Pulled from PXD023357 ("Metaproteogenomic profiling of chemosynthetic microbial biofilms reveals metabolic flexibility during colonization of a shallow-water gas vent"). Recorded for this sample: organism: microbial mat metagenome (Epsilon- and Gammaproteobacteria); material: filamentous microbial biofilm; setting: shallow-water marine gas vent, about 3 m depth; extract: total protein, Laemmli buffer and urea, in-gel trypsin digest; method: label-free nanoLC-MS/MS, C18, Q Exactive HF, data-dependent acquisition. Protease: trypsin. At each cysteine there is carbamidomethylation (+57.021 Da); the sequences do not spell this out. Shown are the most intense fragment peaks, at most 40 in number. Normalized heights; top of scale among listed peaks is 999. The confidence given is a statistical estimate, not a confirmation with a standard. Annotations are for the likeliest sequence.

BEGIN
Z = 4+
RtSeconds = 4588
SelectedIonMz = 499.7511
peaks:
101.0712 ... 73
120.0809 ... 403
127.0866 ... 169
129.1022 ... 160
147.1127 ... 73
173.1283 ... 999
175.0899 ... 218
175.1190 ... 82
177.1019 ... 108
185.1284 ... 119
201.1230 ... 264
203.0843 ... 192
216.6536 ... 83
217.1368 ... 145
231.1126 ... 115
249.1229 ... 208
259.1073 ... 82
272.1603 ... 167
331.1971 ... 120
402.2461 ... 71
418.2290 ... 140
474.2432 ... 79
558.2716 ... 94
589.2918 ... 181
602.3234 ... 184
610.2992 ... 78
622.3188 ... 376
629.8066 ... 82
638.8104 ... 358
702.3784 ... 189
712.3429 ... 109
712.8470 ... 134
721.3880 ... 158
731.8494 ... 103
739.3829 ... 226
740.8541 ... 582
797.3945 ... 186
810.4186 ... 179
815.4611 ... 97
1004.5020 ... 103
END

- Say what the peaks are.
  101.0712 -> imm(Q), 120.0809 -> imm(F), 173.1283 -> a2, 175.0899 -> int(AM-CO), 175.1190 -> y1, 201.1230 -> b2, 203.0843 -> int(AM), 272.1603 -> b3, 402.2461 -> y3, 474.2432 -> y8++, 558.2716 -> y10-NH3++, 602.3234 -> y5, 610.2992 -> y11++, 629.8066 -> y12-H2O++, 638.8104 -> y12++, 712.3429 -> y13++, 712.8470 -> y13++ 13C, 731.8494 -> y14-H2O++, 739.3829 -> y6, 740.8541 -> y14++, 797.3945 -> y15++, 810.4186 -> y7, 1004.5020 -> y9

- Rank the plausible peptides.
  TVAMIGFGSQGHAHAENLR, probability 99%
Further peaks fit a co-eluting peptide: EFVGFSPSK, charge 2, m/z 499.25; its peaks: 147.1127 -> y1, 331.1971 -> y3, 418.2290 -> y4, 622.3188 -> y6, 721.3880 -> y7